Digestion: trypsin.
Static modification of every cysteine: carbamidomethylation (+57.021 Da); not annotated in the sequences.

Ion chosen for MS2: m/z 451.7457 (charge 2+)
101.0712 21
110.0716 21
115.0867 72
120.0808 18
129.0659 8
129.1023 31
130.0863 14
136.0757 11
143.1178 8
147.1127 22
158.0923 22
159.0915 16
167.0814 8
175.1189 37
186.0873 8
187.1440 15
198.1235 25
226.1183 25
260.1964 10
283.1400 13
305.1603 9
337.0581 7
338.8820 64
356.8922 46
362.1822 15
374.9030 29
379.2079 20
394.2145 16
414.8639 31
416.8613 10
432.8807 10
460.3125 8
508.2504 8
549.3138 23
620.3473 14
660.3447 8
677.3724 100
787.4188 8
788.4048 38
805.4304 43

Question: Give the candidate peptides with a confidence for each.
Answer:
- PQGAGLGFR - 99%

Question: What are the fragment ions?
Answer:
mz,ion
175.1189,y(1) +R
379.2079,y(3) +GF
549.3138,y(5) +GL
620.3473,y(6) +A
677.3724,y(7) +G
805.4304,y(8) +Q
226.1183,b(2) +PQ
283.1400,b(3) +G
158.0923,y(1)-NH3
305.1603,y(2)-NH3
362.1822,y(3)-NH3
660.3447,y(7)-NH3
788.4048,y(8)-NH3
198.1235,a(2)
129.0659,int. GA
186.0873,int. QG
101.0712,imm(Q)
120.0808,imm(F)

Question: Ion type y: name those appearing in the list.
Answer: y1, y3, y5, y6, y7 and y8.